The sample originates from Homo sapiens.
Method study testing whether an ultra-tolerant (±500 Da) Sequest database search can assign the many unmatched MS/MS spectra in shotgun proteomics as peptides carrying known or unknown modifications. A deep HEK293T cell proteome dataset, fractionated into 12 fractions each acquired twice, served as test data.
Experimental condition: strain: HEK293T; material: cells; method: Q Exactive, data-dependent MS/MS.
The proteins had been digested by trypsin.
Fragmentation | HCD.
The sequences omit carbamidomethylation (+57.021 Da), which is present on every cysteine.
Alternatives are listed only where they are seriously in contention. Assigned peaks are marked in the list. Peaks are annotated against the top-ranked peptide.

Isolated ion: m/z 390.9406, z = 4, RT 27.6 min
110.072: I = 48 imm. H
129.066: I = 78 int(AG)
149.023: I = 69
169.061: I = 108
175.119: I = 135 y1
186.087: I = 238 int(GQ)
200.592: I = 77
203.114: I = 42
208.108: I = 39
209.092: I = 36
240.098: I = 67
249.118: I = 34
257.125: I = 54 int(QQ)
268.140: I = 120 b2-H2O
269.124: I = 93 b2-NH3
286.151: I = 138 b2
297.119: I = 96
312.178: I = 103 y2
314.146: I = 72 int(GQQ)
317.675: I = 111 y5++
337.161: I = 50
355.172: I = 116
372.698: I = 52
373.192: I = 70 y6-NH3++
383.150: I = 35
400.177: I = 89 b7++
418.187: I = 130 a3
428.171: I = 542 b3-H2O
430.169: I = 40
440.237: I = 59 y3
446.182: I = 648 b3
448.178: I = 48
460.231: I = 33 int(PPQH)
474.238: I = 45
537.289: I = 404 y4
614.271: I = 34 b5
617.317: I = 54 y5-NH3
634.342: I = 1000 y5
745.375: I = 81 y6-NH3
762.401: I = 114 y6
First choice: ERCPAGQQPPQHR
How sure: high, 99%
Other contenders: -
Monoisotopic mass: 1559.7375 Da
Cleavages seen: 9 of 12
Protein: Neurabin-2 (PPP1R9B, Q96SB3)
Species: Homo sapiens
Neutral mass: 1559.733 Da